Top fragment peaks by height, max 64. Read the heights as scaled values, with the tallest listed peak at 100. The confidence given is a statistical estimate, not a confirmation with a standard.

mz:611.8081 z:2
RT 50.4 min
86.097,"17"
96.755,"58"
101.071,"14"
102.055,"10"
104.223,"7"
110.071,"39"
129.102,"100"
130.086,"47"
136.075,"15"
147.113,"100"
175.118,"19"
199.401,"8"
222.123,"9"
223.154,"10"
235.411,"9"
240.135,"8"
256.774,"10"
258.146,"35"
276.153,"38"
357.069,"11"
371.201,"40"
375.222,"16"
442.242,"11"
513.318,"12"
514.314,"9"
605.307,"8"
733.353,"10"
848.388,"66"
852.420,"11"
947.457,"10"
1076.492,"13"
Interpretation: RVN(+0.98)AYQDVEK
Est. probability: 98%
Molecular formula: C52H83N15O19
Intensity explained: 71%
Bond coverage: 7 of 9
Measured neutral mass: 1221.602 Da
Stretches of unproven order: R1-N3
Ions assigned:
  147.113 y(1) +K
  276.153 y(2) +E
  375.222 y(3) +V
  852.420 y(7)
  371.201 b(3) +RVN(+0.98)
  442.242 b(4) +A
  605.307 b(5) +Y
  733.353 b(6) +Q
  848.388 b(7) +D
  947.457 b(8) +V
  1076.492 b(9) +E
  129.102 y(1)-H2O
  130.086 y(1)-NH3
  258.146 y(2)-H2O
  101.071 immonium Q
  102.055 immonium E
  136.075 immonium Y

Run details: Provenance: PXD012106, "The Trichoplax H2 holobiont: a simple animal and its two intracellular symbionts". Sample origin: Trichoplax sp. H2. Sample details: material: whole animals. Digestion was done with trypsin. Acquisition: HCD on Q Exactive.